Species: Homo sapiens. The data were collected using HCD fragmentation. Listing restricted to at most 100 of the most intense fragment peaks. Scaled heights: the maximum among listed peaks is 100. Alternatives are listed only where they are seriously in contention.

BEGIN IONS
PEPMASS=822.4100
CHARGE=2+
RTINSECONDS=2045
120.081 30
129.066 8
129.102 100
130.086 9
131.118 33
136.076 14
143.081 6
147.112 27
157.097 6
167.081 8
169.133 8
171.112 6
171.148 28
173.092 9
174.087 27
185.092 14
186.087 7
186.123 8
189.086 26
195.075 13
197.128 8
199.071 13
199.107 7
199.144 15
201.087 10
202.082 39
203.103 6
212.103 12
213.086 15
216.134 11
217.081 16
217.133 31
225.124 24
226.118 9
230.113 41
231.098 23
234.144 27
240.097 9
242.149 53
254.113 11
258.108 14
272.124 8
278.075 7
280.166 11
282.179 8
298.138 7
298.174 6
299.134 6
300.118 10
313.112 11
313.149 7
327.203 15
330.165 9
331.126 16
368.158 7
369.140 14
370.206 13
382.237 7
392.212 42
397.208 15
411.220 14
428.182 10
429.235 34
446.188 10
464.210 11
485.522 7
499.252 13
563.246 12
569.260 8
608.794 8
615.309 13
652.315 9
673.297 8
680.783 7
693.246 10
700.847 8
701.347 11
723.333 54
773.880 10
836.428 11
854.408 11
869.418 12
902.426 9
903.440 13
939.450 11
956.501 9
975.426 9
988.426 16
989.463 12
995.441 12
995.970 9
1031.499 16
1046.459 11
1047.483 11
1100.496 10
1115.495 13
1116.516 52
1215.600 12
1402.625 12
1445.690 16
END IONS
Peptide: VVTEVKEEDAFYSK (confidence 99%)
PTMs: none
Precursor mass error: -2.2 ppm
Intensity explained: 33%
Bonds covered: 8 of 13
From protein: Nuclear pore complex protein Nup50 (NUP50, Q9UKX7)
Residues: 348-361
Taxon: Homo sapiens
Order not fixed by the main ion series: T3-E4, E7-D9, A10-F11
Annotated peaks: 129.102 y1-H2O, 723.333 y12++, 1116.516 y9, 429.235 b4, 120.081 immonium F, 171.148 a2, 234.144 y2, 147.112 y1, 988.426 y8, 1445.690 y12, 397.208 y3, 199.144 b2, 411.220 b4-H2O, 136.076 immonium Y, 615.309 y5, 1215.600 y10, 216.134 y2-H2O, 330.165 int(VTE), 130.086 y1-NH3, 282.179 b3-H2O